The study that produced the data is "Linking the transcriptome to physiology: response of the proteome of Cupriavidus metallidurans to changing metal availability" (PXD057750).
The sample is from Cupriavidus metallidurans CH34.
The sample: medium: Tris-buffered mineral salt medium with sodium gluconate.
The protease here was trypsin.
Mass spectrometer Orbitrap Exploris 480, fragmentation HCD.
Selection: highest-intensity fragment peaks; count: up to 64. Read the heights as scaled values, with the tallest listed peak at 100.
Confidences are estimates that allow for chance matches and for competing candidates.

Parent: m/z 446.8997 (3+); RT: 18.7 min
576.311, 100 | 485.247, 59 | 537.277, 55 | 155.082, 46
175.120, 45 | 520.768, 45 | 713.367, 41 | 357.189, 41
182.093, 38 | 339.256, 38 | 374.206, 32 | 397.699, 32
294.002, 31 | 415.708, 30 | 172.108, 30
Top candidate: QAVAANAHNSSLR
Est. probability: 0.90
Modifications: none
Elemental formula: C54H91N21O19
Explained intensity: 69%
From protein: Small ribosomal subunit protein bS20 (rpsT, Q1LJ99)
Location: 13-25
Species: Cupriavidus metallidurans
Measured neutral mass: 1337.677 Da
Order not shown by the fragments: Q1-V3, A5-A7, N9-L12
Matched peaks: 172.108 [a2], 175.120 [y1], 182.093 [b2-H2O], 357.189 [y6^2+], 485.247 [y9^2+], 520.768 [y10^2+], 537.277 [b6-H2O], 576.311 [y5], 713.367 [y6]